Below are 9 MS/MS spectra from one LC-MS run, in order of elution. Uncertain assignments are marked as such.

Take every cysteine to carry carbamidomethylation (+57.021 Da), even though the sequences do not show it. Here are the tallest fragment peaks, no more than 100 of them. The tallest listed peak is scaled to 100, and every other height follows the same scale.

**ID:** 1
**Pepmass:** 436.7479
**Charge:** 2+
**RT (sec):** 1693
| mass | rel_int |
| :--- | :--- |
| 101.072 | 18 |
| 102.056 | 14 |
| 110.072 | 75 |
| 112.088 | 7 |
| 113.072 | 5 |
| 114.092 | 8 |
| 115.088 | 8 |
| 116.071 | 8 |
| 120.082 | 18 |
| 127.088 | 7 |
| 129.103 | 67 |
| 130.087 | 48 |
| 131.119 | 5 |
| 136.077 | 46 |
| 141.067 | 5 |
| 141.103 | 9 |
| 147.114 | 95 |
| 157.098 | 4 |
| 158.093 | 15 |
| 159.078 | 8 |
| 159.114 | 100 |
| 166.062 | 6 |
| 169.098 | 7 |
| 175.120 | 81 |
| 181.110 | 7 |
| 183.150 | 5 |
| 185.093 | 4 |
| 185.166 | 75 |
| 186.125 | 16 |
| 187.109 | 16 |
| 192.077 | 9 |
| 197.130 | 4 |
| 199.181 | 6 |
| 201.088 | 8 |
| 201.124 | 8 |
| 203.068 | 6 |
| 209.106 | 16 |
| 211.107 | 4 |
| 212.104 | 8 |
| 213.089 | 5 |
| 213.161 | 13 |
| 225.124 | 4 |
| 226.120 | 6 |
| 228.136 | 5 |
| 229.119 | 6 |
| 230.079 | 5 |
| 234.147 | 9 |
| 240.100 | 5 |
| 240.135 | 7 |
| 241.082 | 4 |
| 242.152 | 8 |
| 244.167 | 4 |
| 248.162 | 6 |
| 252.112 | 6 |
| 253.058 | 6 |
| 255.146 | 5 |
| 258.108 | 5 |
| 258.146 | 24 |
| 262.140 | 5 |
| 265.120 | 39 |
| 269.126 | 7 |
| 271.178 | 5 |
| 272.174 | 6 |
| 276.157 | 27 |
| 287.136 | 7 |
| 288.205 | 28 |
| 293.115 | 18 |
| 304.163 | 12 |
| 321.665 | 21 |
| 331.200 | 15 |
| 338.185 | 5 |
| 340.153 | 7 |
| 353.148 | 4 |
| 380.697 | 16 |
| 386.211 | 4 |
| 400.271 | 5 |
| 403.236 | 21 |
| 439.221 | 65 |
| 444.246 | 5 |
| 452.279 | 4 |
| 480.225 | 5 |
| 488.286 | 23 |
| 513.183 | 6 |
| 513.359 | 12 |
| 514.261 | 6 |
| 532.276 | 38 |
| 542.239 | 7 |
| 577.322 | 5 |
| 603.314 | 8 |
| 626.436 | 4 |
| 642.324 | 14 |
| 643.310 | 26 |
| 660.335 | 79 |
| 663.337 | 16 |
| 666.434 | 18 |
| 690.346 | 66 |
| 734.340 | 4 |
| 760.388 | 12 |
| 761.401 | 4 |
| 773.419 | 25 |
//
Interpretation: VLQEVER
Probability correct: 99%
What each peak is: 101.072 Imm-Q, 102.056 Imm-E, 112.088 Imm-R-NH3, 158.093 y1-NH3+, 175.120 y1+, 185.166 a2+, 213.161 b2+, 287.136 y2-NH3+, 304.163 y2+, 321.665 y5-H2O++, 403.236 y3+, 514.261 y4-H2O+, 532.276 y4+, 642.324 y5-H2O+, 643.310 y5-NH3+, 660.335 y5+, 773.419 y6+

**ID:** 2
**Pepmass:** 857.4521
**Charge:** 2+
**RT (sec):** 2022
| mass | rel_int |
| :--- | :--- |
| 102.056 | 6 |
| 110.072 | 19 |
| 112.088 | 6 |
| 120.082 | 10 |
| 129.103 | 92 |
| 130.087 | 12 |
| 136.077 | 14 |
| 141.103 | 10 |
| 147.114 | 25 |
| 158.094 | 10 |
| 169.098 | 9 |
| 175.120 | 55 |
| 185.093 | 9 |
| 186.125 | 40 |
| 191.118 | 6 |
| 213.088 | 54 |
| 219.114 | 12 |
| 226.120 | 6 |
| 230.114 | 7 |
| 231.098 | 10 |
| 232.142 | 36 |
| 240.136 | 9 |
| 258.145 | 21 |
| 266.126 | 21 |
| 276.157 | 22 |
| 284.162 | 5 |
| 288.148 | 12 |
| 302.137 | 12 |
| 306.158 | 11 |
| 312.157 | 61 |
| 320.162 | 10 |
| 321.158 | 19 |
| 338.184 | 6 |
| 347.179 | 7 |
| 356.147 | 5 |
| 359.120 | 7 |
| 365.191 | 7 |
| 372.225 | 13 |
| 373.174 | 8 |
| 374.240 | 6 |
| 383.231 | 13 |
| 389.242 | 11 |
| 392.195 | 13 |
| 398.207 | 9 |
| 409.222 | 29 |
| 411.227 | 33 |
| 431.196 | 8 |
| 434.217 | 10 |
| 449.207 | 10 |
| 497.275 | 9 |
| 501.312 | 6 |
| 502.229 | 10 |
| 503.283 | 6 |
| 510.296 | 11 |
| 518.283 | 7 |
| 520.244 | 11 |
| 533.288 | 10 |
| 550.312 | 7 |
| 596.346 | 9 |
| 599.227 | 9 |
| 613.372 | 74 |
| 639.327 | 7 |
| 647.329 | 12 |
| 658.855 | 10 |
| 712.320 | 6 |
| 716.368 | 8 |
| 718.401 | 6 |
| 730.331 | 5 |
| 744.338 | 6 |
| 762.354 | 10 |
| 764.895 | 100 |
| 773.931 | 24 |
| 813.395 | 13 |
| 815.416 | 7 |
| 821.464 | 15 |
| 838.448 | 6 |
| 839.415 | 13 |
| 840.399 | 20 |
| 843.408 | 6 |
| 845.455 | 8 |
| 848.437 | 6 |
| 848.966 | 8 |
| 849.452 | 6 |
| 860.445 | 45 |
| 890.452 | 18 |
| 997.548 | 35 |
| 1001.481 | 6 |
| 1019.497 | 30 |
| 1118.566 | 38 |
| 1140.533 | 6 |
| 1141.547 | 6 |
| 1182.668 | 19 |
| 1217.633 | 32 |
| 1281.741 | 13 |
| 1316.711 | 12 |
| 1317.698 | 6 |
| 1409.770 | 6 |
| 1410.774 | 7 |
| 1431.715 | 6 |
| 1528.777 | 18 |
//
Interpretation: GKPDVVVEKDEEIEK
Probability correct: 99%
What each peak is: 102.056 Imm-E, 129.103 y1-H2O+, 130.087 y1-NH3+, 147.114 y1+, 169.098 b2-NH3+, 186.125 b2+, 258.145 y2-H2O+, 276.157 y2+, 312.157 internal-PDV, 373.174 internal-EKD, 389.242 y3+, 398.207 b4+, 411.227 internal-PDVV, 497.275 b5+, 510.296 internal-PDVVV, 518.283 y4+, 596.346 b6+, 647.329 y5+, 658.855 y11++, 716.368 y12++, 744.338 y6-H2O+, 762.354 y6+, 764.895 y13++, 890.452 y7+, 1001.481 y8-H2O+, 1019.497 y8+, 1118.566 y9+, 1217.633 y10+, 1316.711 y11+, 1528.777 y13+
Likely also present: APHQVGKPIAAAINDGR (2+), giving 175.120 y1+, 232.142 y2+, 306.158 b3+, 434.217 b4+, 533.288 b5+, 718.401 b7+, 997.548 y10+, 1182.668 y12+, 1281.741 y13+

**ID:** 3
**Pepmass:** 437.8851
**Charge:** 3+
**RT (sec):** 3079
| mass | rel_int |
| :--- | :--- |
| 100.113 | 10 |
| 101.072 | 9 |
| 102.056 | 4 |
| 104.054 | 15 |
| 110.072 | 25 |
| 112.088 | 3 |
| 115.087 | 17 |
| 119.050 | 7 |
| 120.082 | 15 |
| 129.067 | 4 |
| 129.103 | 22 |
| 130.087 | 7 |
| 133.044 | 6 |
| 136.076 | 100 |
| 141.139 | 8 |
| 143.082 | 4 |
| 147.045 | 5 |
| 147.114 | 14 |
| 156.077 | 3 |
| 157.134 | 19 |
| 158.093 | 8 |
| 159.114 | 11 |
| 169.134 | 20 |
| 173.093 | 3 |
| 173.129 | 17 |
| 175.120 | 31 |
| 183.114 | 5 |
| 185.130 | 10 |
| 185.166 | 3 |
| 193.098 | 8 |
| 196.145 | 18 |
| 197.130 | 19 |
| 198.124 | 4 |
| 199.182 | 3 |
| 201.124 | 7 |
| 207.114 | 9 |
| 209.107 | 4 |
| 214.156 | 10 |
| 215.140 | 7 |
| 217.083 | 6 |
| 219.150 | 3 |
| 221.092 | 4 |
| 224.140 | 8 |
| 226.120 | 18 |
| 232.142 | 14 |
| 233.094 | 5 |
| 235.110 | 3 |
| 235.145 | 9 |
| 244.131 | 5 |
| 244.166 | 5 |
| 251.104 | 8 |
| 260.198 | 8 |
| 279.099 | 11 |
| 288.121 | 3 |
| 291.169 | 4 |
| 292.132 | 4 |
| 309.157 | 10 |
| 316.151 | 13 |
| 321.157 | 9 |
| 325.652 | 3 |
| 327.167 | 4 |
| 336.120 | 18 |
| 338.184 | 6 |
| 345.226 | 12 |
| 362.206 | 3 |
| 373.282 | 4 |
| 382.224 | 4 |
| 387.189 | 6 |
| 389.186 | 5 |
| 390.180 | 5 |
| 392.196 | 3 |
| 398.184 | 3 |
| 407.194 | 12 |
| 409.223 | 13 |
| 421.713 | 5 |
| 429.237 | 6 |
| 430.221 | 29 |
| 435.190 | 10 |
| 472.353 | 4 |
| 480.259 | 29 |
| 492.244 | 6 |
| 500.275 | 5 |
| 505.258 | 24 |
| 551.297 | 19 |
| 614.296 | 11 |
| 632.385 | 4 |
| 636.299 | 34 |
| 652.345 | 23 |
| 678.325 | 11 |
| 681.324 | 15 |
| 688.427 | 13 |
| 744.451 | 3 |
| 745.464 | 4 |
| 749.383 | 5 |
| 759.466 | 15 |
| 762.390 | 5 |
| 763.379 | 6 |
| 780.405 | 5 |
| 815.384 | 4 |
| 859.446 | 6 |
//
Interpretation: YDGVPQTAAAYR
Probability correct: 99%
What each peak is: 101.072 Imm-Q, 112.088 Imm-R-NH3, 136.076 Imm-Y, 158.093 y1-NH3+, 175.120 y1+, 226.120 internal-TAA-H2O, 244.131 internal-TAA, 251.104 a2+, 279.099 b2+, 309.157 internal-PQT-H2O, 321.157 y2-NH3+, 327.167 internal-PQT, 336.120 b3+, 338.184 y2+, 392.196 y3-NH3+, 407.194 a4+, 409.223 y3+, 435.190 b4+, 480.259 y4+, 551.297 y5+, 652.345 y6+, 762.390 y7-H2O+, 763.379 y7-NH3+, 780.405 y7+, 859.446 y8-H2O+

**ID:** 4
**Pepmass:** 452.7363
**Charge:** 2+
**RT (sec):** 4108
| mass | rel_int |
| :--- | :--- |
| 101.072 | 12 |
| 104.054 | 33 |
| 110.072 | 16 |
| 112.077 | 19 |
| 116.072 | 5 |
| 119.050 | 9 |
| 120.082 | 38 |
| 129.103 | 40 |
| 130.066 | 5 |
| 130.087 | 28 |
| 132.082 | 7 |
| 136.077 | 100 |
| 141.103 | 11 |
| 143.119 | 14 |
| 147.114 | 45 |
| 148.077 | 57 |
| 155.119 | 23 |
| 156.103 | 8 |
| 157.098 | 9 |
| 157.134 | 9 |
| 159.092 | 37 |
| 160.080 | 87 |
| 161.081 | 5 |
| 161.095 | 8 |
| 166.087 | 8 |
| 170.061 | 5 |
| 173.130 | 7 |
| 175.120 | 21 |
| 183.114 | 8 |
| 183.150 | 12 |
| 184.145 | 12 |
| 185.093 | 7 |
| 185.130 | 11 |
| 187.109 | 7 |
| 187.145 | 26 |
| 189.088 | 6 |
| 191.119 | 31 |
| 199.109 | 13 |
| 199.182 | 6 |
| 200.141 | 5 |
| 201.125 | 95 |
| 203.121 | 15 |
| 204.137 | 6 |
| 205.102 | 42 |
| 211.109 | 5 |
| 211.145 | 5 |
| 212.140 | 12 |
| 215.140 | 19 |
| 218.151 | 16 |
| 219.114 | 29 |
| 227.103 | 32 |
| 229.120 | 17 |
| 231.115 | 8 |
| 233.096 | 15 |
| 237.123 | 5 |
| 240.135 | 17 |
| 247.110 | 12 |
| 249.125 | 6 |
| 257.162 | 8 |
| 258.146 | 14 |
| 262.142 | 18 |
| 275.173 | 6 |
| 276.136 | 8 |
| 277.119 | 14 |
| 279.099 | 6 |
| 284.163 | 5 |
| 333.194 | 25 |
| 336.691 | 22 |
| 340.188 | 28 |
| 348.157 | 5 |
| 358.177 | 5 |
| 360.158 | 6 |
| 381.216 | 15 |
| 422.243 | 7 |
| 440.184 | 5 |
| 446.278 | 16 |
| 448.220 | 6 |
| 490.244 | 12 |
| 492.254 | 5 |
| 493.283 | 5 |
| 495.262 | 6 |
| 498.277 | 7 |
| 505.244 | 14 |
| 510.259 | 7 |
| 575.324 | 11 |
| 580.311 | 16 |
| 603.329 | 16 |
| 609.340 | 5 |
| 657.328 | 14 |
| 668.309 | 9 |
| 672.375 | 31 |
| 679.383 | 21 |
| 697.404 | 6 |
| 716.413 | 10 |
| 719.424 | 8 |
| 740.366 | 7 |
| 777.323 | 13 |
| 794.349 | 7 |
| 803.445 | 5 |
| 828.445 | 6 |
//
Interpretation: MTPELWK
Probability correct: 99%
What each peak is: 104.054 Imm-M, 129.103 y1-H2O+, 130.087 y1-NH3+, 147.114 y1+, 159.092 Imm-W, 205.102 a2+, 233.096 b2+, 333.194 y2+, 336.691 y5++, 446.278 y3+, 575.324 y4+, 672.375 y5+

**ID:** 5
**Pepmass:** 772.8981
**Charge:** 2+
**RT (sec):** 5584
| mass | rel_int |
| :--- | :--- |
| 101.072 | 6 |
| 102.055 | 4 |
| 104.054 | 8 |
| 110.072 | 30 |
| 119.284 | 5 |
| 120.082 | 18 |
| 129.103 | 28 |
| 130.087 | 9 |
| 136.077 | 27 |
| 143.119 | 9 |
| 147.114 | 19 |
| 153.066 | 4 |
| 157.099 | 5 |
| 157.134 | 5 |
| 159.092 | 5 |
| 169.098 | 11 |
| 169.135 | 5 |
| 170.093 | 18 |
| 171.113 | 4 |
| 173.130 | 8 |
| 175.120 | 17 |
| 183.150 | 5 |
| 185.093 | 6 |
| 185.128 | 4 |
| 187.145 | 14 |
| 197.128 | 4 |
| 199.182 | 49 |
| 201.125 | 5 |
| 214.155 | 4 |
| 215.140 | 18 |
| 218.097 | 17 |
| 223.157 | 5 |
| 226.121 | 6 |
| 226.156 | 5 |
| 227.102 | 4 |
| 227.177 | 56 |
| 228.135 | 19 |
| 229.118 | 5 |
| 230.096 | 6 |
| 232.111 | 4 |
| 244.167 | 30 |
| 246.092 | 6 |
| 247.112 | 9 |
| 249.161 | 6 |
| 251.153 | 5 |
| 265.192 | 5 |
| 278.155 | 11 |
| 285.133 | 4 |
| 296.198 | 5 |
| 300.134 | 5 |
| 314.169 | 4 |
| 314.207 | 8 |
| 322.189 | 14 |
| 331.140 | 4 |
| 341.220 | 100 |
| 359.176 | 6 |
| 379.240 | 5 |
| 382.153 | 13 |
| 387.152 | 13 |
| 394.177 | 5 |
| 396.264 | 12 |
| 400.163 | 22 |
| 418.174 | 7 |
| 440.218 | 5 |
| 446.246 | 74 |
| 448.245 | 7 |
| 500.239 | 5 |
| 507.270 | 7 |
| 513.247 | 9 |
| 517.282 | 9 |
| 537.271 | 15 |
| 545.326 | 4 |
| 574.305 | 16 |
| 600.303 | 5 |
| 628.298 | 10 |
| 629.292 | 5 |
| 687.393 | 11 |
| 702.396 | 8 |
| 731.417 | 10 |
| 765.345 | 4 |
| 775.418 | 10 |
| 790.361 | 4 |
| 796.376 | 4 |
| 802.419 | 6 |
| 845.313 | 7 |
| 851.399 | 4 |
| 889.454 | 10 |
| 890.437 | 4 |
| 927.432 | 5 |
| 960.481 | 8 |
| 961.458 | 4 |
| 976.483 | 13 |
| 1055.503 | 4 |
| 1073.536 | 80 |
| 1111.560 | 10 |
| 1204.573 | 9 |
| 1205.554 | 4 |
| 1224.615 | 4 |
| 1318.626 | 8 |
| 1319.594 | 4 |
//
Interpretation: LLNMPSSDLGAPAMK
Probability correct: 99%
What each peak is: 104.054 Imm-M, 129.103 y1-H2O+, 130.087 y1-NH3+, 143.119 internal-LG-CO, 147.114 y1+, 157.099 internal-PS-CO, 169.098 internal-AP, 171.113 internal-LG, 185.093 internal-PS, 199.182 a2+, 201.125 internal-DL-CO, 218.097 internal-NM-CO, 226.121 internal-GAP, 227.177 b2+, 228.135 internal-LN, 229.118 internal-DL, 246.092 internal-NM, 278.155 y2+, 341.220 b3+, 359.176 internal-LNM, 387.152 internal-PSSD, 446.246 y4+, 500.239 internal-PSSDL, 517.282 y5+, 537.271 y11++, 574.305 y6+, 687.393 y7+, 802.419 y8+, 889.454 y9+, 976.483 y10+, 1073.536 y11+, 1204.573 y12+, 1318.626 y13+

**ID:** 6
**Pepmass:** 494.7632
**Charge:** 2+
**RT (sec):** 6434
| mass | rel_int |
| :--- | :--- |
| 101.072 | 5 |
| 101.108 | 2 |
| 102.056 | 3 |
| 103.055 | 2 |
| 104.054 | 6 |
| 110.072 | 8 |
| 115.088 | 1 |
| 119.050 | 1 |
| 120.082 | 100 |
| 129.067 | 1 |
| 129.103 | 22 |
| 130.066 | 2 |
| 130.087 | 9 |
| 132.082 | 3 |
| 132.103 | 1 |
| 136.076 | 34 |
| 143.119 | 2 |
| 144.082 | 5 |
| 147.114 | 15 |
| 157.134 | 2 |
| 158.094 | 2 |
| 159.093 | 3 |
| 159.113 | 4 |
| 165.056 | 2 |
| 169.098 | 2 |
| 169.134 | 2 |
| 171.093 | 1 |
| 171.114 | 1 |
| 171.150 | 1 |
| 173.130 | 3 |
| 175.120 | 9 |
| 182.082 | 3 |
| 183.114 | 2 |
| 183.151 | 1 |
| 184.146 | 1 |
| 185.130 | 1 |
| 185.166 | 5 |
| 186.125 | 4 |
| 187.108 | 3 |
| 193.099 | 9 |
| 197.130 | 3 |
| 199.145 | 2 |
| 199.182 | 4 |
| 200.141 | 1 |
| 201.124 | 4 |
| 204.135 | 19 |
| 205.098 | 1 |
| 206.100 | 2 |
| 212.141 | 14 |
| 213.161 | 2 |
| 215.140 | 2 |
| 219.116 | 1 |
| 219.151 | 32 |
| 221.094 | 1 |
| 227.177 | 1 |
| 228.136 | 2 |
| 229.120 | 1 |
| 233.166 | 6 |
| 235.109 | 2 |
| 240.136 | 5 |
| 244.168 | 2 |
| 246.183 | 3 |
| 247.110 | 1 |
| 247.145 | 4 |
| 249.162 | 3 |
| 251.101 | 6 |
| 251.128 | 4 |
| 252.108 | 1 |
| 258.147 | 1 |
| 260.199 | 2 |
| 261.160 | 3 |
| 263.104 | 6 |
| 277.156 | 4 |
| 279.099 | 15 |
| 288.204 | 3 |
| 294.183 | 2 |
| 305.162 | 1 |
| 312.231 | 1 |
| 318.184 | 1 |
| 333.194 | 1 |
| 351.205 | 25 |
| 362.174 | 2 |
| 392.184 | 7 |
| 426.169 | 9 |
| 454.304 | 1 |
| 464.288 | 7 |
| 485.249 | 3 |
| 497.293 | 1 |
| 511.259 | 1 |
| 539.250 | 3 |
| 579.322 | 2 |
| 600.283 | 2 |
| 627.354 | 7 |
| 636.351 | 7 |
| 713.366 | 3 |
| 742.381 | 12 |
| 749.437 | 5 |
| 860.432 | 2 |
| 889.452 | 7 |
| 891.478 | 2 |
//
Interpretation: VFDYLFGK
Probability correct: 99%
What each peak is: 101.108 Imm-K, 120.082 Imm-F, 129.103 y1-H2O+, 130.087 y1-NH3+, 136.076 Imm-Y, 147.114 y1+, 186.125 y2-H2O+, 187.108 y2-NH3+, 204.135 y2+, 205.098 internal-FG, 219.151 a2+, 233.166 internal-LF-CO, 235.109 internal-FD-CO, 247.145 b2+, 249.162 internal-YL-CO, 261.160 internal-LF, 263.104 internal-FD, 277.156 internal-YL, 279.099 internal-DY, 318.184 internal-LFG, 333.194 y3-H2O+, 351.205 y3+, 362.174 b3+, 392.184 internal-DYL, 426.169 internal-FDY, 464.288 y4+, 539.250 internal-FDYL, 627.354 y5+, 742.381 y6+, 889.452 y7+

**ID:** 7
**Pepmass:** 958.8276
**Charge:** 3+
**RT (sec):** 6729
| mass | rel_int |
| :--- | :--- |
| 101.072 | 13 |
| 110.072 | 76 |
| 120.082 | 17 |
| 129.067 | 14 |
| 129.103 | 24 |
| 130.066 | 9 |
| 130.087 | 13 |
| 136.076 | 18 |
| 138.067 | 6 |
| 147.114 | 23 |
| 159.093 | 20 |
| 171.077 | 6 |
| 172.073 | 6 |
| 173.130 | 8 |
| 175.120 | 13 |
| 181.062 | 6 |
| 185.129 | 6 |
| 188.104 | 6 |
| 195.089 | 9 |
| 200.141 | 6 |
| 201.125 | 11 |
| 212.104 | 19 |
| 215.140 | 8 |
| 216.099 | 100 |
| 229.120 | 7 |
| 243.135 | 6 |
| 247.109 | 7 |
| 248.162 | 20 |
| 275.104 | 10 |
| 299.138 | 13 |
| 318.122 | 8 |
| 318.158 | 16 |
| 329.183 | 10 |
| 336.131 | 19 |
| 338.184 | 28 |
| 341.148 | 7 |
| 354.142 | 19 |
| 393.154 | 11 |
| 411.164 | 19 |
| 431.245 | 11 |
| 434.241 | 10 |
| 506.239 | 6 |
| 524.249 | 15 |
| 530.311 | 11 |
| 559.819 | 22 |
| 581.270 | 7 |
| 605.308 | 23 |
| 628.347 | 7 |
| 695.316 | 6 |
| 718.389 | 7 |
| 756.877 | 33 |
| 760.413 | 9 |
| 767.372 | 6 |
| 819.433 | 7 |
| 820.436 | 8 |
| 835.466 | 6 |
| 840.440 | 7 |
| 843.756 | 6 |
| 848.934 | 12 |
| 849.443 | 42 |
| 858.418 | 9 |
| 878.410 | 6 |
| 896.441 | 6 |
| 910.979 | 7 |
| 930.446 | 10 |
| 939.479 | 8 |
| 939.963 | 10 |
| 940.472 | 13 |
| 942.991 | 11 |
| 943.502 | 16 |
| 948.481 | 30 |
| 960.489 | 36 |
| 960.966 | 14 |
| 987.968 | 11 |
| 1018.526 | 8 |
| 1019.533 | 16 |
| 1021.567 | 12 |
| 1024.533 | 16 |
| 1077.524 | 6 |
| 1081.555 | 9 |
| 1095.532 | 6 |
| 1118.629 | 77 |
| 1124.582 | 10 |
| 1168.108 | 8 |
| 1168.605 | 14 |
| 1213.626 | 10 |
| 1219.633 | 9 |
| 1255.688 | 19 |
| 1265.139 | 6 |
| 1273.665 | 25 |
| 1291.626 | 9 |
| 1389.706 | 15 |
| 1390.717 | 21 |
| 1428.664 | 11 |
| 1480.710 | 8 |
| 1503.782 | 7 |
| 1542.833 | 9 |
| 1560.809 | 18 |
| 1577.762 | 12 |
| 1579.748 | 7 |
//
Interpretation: TNLPNSSLYSESNVIHPPLYSSSVLR
Probability correct: 90%
What each peak is: 110.072 Imm-H, 136.076 Imm-Y, 175.120 y1+, 188.104 a2+, 216.099 b2+, 299.138 internal-PNS, 329.183 b3+, 559.819 y10++, 628.347 y11++, 849.443 y23+++, 942.991 y17++, 1021.567 y9+, 1024.533 y18++, 1077.524 b10+, 1118.629 y10+, 1124.582 y20++, 1168.108 y21++, 1168.605 y21++ iso1, 1255.688 y11+, 1265.139 y23-NH3++, 1273.665 y23++

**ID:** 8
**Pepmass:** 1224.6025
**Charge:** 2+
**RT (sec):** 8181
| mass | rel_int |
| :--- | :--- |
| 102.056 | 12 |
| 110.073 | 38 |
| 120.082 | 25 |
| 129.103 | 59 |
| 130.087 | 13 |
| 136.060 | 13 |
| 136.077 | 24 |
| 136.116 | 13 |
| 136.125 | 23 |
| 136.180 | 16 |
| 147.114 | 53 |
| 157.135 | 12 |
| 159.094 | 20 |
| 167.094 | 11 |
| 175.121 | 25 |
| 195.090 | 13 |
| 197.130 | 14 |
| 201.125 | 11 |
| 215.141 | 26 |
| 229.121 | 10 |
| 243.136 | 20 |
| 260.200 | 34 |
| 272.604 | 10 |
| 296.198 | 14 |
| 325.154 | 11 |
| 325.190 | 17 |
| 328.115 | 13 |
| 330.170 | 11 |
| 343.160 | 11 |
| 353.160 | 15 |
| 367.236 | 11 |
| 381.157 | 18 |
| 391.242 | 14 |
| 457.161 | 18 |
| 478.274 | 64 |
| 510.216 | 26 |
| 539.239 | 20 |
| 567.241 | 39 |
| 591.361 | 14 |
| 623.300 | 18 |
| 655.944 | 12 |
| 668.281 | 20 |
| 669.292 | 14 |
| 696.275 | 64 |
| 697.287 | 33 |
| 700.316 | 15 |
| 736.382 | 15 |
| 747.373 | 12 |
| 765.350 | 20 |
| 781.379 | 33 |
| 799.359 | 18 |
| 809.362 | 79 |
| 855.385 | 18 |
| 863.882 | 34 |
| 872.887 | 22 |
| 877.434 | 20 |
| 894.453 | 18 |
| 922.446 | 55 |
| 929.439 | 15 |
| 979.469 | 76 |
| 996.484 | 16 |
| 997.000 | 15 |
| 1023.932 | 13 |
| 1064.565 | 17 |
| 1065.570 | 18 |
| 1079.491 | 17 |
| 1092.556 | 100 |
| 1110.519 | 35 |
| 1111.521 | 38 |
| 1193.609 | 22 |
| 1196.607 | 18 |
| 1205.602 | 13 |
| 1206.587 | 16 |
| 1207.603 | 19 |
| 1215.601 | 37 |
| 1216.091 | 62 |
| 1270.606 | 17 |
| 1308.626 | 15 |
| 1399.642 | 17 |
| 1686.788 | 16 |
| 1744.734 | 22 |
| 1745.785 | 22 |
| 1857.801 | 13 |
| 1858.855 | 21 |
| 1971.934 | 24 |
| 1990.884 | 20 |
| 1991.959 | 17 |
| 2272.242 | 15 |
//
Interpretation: ELVDEAQREAEEESELISMIK
Probability correct: 99%
What each peak is: 102.056 a1+, 129.103 y1-H2O+, 130.087 y1-NH3+, 147.114 y1+, 215.141 a2+, 243.136 b2+, 260.200 y2+, 330.170 internal-SEL, 391.242 y3+, 478.274 y4+, 591.361 y5+, 700.316 b12++, 799.359 b14-H2O++, 863.882 b15-H2O++, 872.887 b15++, 929.439 b16++, 996.484 y17++, 1215.601 precursor-H2O++, 1216.091 precursor-NH3++, 1270.606 b11+, 1399.642 b12+, 1744.734 b15+, 1857.801 b16+, 1991.959 y17+

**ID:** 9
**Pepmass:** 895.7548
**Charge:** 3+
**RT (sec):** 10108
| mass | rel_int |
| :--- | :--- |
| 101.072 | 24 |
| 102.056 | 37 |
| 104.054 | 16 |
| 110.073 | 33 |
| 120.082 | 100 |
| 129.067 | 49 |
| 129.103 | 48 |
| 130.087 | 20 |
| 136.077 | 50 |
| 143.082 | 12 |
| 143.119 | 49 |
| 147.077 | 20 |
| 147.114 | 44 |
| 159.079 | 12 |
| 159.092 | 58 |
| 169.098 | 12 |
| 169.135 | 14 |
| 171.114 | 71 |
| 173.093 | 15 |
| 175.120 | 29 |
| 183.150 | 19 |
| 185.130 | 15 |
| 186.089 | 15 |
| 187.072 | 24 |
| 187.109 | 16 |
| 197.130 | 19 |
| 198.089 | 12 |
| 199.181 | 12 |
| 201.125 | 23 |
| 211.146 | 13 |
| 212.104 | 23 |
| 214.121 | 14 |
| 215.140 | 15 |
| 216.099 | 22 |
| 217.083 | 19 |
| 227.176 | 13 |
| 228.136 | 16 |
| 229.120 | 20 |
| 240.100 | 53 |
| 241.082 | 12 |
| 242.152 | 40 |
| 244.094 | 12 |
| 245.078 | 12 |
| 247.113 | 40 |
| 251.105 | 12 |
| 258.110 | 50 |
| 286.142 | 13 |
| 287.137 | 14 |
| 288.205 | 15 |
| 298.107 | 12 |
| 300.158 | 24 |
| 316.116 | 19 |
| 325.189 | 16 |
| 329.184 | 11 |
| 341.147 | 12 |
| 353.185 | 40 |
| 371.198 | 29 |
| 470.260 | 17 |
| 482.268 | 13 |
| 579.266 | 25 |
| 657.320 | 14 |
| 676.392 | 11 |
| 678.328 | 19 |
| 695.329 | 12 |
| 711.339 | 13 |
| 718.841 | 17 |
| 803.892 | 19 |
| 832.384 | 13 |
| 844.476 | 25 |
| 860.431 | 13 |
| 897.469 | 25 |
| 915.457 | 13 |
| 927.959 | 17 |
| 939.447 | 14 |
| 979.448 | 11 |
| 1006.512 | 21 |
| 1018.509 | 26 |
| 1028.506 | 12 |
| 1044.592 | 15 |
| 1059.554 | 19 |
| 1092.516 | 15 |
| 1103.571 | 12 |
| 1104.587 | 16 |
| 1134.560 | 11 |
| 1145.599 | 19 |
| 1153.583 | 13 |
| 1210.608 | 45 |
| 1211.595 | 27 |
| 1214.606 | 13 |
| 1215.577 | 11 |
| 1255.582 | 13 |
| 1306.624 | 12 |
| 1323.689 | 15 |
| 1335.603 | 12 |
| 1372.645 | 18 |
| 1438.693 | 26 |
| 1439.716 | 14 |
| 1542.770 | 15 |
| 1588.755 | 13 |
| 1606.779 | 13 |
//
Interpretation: EQLMDDSFIGLTGGEIFHEMM(+15.99)LR
Probability correct: 50%
Other contenders: EQLMDDSFIGLTGGEIFHEM(+15.99)MLR (45%)
What each peak is, assuming the first: 101.072 Imm-Q, 102.056 a1+, 104.054 Imm-M, 110.073 Imm-H, 120.082 Imm-F, 175.120 y1+, 198.089 internal-TGG-H2O, 216.099 internal-TGG, 240.100 b2-H2O+, 241.082 b2-NH3+, 244.094 internal-GGE, 258.110 b2+, 288.205 y2+, 300.158 internal-GEI, 329.184 internal-GLTG, 353.185 b3-H2O+, 371.198 b3+, 695.329 y5+, 718.841 y12++, 803.892 y14++, 832.384 y6+, 860.431 y15++, 915.457 y7-CH4SO+, 979.448 y7+, 1214.606 y10-CH4SO+, 1588.755 y14-H2O+, 1606.779 y14+

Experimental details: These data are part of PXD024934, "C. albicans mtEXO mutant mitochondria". The material is from Candida albicans. Conditions of this sample: material: isolated mitochondria; extract: FASP trypsin digest. The digest was prepared with trypsin. Spectra from LTQ Orbitrap Elite, fragmentation method HCD.